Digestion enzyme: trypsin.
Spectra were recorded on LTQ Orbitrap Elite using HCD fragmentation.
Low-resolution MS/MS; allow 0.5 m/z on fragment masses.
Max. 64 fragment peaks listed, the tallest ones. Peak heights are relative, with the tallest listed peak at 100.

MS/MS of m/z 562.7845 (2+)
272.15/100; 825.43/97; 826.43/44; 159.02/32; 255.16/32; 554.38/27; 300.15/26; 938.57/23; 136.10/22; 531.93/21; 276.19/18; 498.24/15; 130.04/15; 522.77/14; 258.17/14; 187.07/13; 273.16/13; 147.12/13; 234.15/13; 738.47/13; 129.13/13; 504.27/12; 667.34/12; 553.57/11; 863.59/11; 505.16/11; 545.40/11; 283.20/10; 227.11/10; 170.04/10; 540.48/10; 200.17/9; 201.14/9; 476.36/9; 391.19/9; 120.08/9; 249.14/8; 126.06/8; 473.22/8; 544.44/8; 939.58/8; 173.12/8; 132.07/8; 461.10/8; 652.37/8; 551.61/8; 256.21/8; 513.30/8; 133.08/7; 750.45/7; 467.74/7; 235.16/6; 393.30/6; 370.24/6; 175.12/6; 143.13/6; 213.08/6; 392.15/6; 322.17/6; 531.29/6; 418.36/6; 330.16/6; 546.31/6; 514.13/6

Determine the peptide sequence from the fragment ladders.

For precursor m/z 562.7845 and charge 2+: neutral mass 1123.554 Da.

y series (read from the C-terminus; start 19.018, water plus a proton):
y1 147.12: +128.10 = K/Q
y2 276.19: +129.07 = E
y3 391.19: +115.00 = D
y4 504.27: +113.08 = L/I
y5 667.34: +163.07 = Y
y6 738.47: +71.13 = A
y7 825.43: +86.96 = S
y8 938.57: +113.14 = L/I
How far from the last y ion to MH+? 185.99 = W

The sequence assigned to this spectrum is WISAYLDEK, and its computed mass is 1123.555 Da. These steps cannot tell L from I or K from Q.

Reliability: 99%
What each peak is: 147.12 y1 | 276.19 y2 | 391.19 y3 | 504.27 y4 | 667.34 y5 | 738.47 y6 | 825.43 y7 | 938.57 y8 | 300.15 b2 | 129.13 y1-H2O | 258.17 y2-H2O | 272.15 a2 | 136.10 immonium Y | 826.43 y7 isotope | 939.58 y8 isotope